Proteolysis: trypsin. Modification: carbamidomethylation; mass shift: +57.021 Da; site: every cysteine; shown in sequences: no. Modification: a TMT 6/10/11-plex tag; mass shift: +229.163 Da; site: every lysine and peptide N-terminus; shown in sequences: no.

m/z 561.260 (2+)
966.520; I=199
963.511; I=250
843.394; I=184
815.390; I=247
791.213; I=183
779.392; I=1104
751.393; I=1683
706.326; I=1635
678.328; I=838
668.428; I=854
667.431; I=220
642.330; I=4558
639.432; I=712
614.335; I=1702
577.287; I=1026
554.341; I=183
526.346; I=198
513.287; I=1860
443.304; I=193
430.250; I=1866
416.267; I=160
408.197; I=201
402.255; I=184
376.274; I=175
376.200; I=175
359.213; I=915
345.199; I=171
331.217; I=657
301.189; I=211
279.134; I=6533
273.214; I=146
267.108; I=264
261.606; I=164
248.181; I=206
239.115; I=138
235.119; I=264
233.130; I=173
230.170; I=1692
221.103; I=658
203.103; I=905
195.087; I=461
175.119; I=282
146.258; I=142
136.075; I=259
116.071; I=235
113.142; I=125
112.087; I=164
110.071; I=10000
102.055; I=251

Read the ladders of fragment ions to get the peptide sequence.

Neutral precursor mass: 1120.505 Da, from m/z 561.260 at charge 2+.

b series, N-terminal residue first, counted from a proton (1.007):
b1 359.213: +358.206 = E with the terminal +229.16
b2 430.250: +71.037 = A
b3 577.287: +147.037 = M(+15.99)
b4 706.326: +129.039 = E
b5 843.394: +137.068 = H
Interval from the last b ion to the full peptide (MH+ less H2O): 260.11 = a gap, perhaps L/I + M(+15.99), or P + Y

Result: EAM[Oxidation]EH<260.11>, incomplete where a mass is shown.

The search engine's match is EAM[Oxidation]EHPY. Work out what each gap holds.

PY weighs 260.116, for the gap of 260.11.
Peptide mass: 1120.506 Da (calculated).

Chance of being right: 95%
Marked peaks: Imm-E = 102.055 | Imm-H = 110.071 | Imm-Y = 136.075 | intact tag = 230.170 | internal HP = 235.119 | internal EH-28 = 239.115 | internal EH = 267.108 | y2 = 279.134 | a1 = 331.217 | b1 = 359.213 | a2 = 402.255 | b2 = 430.250 | b3-64 = 513.287 | b3 = 577.287 | b4-64 = 642.330 | b4 = 706.326 | b5-64 = 779.392 | a5 = 815.390 | b5 = 843.394